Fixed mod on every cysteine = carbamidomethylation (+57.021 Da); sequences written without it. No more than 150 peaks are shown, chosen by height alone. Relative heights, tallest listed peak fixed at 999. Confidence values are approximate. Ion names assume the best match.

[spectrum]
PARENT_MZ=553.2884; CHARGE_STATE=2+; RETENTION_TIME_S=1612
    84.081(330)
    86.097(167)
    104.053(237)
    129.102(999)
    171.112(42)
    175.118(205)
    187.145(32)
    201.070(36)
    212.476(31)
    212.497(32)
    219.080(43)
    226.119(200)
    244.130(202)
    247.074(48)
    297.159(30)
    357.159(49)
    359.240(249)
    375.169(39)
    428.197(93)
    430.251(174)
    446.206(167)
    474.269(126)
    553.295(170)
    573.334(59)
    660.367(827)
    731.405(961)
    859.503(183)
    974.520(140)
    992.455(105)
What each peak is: 731.405: y7; 660.367: y6; 84.081: imm(K-NH3); 359.240: y3; 104.053: imm(M); 175.118: y1; 244.130: int DK; 859.503: y8; 430.251: y8++; 446.206: b4; 86.097: imm(L/I); 974.520: y9; 474.269: y4; 428.197: b4-H2O; 573.334: y5; 357.159: b3-H2O; 247.074: b2; 219.080: a2; 375.169: b3
Leading candidate: MDKASVDLAR (confident)
Modifications: none; Molecular formula: C45H80N14O16S; Precursor error: +2.3 ppm; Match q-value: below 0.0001

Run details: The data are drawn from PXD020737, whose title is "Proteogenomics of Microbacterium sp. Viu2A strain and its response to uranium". Sample: Microbacterium sp. Recorded for this sample: strain: Viu2A. Proteins were digested with trypsin. These spectra were measured on Q Exactive HF.